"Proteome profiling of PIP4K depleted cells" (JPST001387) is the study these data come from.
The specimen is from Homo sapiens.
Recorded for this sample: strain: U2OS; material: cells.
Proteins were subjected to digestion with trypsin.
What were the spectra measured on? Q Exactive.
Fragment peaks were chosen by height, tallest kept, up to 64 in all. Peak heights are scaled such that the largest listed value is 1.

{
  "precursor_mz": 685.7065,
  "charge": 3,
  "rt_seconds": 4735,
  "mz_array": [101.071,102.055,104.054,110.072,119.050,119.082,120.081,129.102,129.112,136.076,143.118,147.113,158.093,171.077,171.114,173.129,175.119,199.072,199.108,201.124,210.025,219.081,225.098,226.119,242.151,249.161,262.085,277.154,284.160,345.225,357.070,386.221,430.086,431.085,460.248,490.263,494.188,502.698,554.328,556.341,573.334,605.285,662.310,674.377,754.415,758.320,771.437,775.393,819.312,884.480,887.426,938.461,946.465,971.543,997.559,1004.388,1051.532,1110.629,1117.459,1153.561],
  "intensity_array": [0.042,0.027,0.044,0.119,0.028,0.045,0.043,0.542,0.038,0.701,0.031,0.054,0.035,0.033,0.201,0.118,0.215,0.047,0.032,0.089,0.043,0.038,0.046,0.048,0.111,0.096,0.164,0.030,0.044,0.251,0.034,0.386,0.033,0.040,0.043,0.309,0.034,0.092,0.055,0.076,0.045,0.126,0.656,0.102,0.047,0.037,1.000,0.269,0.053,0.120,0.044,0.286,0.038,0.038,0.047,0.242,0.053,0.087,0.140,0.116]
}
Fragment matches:
102.055  immonium E
129.112  immonium R
158.093  y1-17
173.129  a2
175.119  y1
201.124  b2
226.119  internal PGA
242.151  b5^2+
345.225  y3
386.221  y7^2+
460.248  y4
554.328  b6
573.334  y5
674.377  y6
754.415  y7-17
771.437  y7
971.543  y9
First choice: SLKPGALSNSESIPTIDGLR
Match confidence: 99%
Close rivals: none
PTMs: none
Formula: C88H151N25O31
Precursor mass error: -1.5 ppm
Cleavages seen: 10 of 19
Protein: STAM-binding protein (STAMBP, O95630)
Protein positions: 236-255
Measured neutral mass: 2054.098 Da